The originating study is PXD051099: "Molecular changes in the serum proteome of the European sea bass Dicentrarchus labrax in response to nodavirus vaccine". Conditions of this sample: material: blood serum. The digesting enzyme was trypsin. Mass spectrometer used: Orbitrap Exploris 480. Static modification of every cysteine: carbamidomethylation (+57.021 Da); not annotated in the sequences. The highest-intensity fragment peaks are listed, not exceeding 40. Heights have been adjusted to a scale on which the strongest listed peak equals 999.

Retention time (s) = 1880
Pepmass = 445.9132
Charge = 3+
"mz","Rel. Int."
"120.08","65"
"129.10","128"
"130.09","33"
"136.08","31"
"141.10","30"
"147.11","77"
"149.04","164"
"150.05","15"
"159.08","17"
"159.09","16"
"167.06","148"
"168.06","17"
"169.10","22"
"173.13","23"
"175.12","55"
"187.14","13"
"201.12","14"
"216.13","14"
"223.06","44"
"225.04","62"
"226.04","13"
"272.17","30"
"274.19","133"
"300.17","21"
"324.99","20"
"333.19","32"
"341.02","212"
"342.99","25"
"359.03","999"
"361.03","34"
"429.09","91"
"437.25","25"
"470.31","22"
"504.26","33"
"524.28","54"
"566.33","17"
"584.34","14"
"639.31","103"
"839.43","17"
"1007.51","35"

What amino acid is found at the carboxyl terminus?
That is arginine (R).

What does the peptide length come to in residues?
12 residues.

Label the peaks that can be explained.
ion	m/z
y(1)	175.12
y(2)	274.19
y(3)	437.25
y(4)	524.28
y(5)	639.31
y(7)	839.43
y(9)	1007.51
y(9)^2	504.26
b(2)	201.12
b(6)	584.34
b(6)-18	566.33
a(2)	173.13
Y immonium	136.08

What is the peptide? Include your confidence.
LSKPASLN(deam)SYVR
ID confidence: very strong